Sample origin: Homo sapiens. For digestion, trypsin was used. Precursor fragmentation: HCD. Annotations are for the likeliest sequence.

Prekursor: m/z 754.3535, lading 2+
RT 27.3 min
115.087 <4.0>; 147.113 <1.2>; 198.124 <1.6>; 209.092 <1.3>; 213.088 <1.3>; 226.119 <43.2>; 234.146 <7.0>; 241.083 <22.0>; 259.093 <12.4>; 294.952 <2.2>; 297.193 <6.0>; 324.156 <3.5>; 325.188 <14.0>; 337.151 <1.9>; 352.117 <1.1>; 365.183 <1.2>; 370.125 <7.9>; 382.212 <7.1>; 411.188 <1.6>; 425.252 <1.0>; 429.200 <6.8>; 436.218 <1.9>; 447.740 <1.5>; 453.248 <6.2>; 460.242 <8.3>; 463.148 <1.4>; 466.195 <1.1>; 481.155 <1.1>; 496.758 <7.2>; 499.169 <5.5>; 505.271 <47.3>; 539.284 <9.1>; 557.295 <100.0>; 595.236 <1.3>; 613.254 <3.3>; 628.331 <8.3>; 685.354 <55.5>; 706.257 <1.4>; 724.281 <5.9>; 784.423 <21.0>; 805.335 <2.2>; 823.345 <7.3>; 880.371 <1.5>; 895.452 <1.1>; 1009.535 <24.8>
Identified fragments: y1 147.113, y2 234.146, y4 460.242, y5 557.295, y6 628.331, y7 685.354, y8 784.423, y10 1009.535, y10^2+ 505.271, b2 241.083, b3 370.125, b4 499.169, b6 724.281, b7 823.345, b8 880.371, y5-H2O 539.284, y9-NH3 895.452, y9-H2O^2+ 447.740, y10-NH3^2+ 496.758, b3-H2O 352.117, b4-H2O 481.155, b7-H2O 805.335, a2 213.088, internal-PQ-CO 198.124, internal-PQ 226.119, internal-EE 259.093, internal-PPE 324.156, internal-PQV 325.188, internal-PQVG 382.212, internal-PPES 411.188, internal-PQVGA 453.248
Peptide: [Gln->pyro-Glu]-QEEEPQVGAPPESK
Reliability: 99%
PTMs: cyclisation to pyroglutamate on the N-terminus | Monoisotopic mass: 1506.6838 Da | Share of listed intensity explained: 93% | Species: Homo sapiens | Order not shown by the fragments: Q1-E2, P5-Q6, P11-E12